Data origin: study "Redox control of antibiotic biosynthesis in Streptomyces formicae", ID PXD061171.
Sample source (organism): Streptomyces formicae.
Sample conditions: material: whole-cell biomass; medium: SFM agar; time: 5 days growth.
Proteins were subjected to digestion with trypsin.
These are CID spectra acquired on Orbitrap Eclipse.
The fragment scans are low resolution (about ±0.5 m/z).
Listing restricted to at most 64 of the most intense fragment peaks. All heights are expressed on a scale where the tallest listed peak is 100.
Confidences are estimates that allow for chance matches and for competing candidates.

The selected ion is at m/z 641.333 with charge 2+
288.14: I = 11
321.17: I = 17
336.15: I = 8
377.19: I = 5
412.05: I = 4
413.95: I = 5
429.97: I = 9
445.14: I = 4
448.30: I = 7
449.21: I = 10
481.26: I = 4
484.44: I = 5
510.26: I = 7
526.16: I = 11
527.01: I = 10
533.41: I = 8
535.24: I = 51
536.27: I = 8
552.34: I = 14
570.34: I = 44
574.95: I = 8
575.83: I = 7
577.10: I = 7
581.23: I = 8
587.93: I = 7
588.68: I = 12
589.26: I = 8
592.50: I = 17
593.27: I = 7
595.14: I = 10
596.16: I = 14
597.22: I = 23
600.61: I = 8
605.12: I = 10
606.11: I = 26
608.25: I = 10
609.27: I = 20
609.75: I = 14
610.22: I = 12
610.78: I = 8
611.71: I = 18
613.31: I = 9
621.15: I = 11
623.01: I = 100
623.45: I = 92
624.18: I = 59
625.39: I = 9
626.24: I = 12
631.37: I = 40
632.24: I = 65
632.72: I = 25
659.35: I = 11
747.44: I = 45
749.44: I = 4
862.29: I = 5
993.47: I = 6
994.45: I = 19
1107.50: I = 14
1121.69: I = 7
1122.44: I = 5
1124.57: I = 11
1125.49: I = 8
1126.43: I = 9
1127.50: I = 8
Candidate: (tmtpro)-VEVDASSDR
Match confidence: highly likely
Share of listed intensity explained: 19%; Cleavages seen: 4 of 8; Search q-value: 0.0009; Protein's organism: Streptomyces formicae; Order not fixed by the main ion series: V1-E2, V3-D4, A5-S6, S7-D8
Peak annotations: {"y(3)": 377.19, "b(2)": 533.41, "y(5)": 535.24, "y(5) iso1": 536.27, "parent-H2O²⁺": 632.24, "b(4)": 747.44, "y(7)": 749.44, "b(8)": 1107.50}